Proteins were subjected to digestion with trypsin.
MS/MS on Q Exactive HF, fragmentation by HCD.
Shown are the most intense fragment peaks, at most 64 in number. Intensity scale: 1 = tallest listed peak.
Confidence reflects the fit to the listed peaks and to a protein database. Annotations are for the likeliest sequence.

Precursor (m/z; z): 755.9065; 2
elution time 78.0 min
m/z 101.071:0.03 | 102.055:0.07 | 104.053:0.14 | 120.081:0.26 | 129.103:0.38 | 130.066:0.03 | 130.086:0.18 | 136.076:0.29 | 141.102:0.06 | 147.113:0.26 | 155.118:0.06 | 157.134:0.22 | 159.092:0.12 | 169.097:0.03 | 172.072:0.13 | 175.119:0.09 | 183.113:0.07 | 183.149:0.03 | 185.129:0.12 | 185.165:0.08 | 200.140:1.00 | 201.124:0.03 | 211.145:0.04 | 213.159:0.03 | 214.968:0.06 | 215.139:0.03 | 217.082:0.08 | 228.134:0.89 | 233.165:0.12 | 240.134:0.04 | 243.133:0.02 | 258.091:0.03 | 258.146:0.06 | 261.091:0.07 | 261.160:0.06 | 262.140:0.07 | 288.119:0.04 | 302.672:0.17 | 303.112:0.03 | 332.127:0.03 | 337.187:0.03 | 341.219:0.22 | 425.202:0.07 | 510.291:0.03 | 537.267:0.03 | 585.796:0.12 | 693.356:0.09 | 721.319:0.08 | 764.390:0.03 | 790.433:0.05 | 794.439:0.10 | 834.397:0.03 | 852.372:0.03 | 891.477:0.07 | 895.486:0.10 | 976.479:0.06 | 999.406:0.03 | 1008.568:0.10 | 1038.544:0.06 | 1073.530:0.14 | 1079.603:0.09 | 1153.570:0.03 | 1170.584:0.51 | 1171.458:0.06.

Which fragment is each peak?
- 200.14: a2
- 228.13: b2
- 1170.58: y11
- 129.10: y1-H2O
- 147.11: y1
- 341.22: b3
- 157.13: internal-AI-CO
- 130.09: y1-NH3
- 1073.53: y10
- 104.05: imm. M
- 585.80: y11 2+
- 185.13: internal-AI
- 721.32: y6
- 102.06: imm. E
- 261.09: internal-ME
- 141.10: internal-PA-CO
- 976.48: y9
- 258.15: y2-H2O
- 211.15: internal-IP
- 240.13: internal-PAA
- 337.19: internal-PPAA
- 537.27: y10 2+
- 332.13: internal-AME
- 183.15: internal-IP-CO
- 169.10: internal-PA
- 101.07: imm. Q
- 834.40: y7

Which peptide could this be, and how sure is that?
NIIPPAAIQDAMEK
Confidence: high, 99%